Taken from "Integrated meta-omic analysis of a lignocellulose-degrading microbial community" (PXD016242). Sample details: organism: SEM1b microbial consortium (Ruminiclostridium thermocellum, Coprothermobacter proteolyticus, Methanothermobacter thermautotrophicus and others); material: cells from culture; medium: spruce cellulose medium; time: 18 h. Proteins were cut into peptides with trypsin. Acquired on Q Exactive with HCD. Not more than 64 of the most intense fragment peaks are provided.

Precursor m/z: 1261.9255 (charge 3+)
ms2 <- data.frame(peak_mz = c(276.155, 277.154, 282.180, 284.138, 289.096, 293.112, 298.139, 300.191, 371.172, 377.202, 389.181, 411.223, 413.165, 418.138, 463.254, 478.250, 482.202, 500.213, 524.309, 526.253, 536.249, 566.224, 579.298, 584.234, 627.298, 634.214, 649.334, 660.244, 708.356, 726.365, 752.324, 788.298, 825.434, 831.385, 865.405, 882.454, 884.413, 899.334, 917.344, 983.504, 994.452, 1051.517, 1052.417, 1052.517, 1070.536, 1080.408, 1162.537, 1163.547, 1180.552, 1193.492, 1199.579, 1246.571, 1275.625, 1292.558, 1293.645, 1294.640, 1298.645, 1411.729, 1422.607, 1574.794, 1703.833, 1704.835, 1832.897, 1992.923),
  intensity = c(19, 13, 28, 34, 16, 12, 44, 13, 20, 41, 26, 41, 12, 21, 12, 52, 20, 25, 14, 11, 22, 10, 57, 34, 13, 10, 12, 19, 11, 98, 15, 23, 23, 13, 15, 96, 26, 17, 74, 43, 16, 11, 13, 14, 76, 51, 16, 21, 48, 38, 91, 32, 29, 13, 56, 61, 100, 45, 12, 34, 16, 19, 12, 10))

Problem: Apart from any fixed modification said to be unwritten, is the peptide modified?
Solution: Yes, this peptide has carbamidomethylation on C17.

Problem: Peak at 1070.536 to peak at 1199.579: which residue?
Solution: With a residue mass of 129.043, glutamate (E) matches the gap of 129.043.

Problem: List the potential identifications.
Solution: ISVYGFTDPAEIPWSEC[+57.0215]GAEYIVESTGVFTTTEK, secure

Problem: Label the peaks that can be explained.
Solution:
276.16,y2
277.15,YI internal
282.18,b3-H2O
284.14,PW internal
289.10,C[+57.0215]GA internal
293.11,EY internal
298.14,PAE internal
300.19,b3
371.17,PWS internal
377.20,y3
411.22,PAEI internal
413.17,DPAE internal
418.14,EC[+57.0215]GA internal
463.25,b4
478.25,y4
500.21,PWSE internal
579.30,y5
649.33,b6-H2O
660.24,PWSEC[+57.0215] internal
708.36,y6-H2O
726.37,y6
825.43,y7
865.41,b8-H2O
882.45,y8
983.50,y9
1051.52,b10
1052.52,y10-H2O
1070.54,y10
1162.54,b11-H2O
1163.55,b11-H2O isotope
1180.55,b11
1199.58,y11
1275.63,b12-H2O
1293.65,b12
1294.64,b12 isotope
1298.65,y12
1411.73,y13
1574.79,y14
1703.83,y15
1704.84,y15 isotope

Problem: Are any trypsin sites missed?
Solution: No site was missed.

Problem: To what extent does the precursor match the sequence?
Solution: The error is -0.1 ppm relative to the theoretical m/z of 1261.9256.

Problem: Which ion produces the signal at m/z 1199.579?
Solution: The ion at m/z 1199.579 is y11, corresponding to the last 11 residues (ESTGVFTTTEK), charge 1+.